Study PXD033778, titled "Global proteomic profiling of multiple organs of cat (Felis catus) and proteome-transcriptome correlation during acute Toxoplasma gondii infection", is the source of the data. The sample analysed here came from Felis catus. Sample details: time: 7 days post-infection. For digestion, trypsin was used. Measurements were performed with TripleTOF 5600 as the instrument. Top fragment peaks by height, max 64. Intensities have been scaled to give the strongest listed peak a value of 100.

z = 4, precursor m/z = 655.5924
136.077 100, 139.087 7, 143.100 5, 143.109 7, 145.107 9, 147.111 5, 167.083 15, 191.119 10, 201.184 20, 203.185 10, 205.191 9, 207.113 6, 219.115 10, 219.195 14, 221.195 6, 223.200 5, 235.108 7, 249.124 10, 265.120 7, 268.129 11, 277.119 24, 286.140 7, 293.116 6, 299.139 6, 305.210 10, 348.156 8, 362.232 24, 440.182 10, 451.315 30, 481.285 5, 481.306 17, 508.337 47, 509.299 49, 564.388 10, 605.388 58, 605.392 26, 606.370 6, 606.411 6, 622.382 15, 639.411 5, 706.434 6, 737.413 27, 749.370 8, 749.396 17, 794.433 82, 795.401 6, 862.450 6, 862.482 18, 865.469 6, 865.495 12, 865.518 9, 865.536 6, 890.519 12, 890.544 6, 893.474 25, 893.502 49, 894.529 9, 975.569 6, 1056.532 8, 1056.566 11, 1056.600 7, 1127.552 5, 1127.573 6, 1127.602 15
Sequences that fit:
- (itraq8)-GFLDGVYAFEYYPSTPGK(itraq8) (prob. 0.99)
Modifications: an iTRAQ 8-plex tag on the N-terminus and an iTRAQ 8-plex tag on K18 | Elemental formula: C111[13C]14H179N25[15N]2O34 | Monoisotopic mass: 2618.3518 Da | Precursor mass error: -4.3 ppm | Matched intensity: 59% | Backbone bonds with an ion: 13 of 17 | Measured neutral mass: 2618.340 Da
Peaks accounted for:
  451.315 y1
  508.337 y2
  605.392 y3
  706.434 y4
  890.519 y6
  362.232 b1
  509.299 b2
  622.382 b3
  737.413 b4
  794.433 b5
  893.502 b6
  1056.566 b7
  1127.602 b8
  481.306 a2
  207.113 internal-YA-CO
  235.108 internal-YA
  249.124 internal-FE-CO
  277.119 internal-FE
  286.140 internal-LDG
  348.156 internal-AFE
  440.182 internal-FEY
  136.077 Imm-Y
  305.210 cleaved tag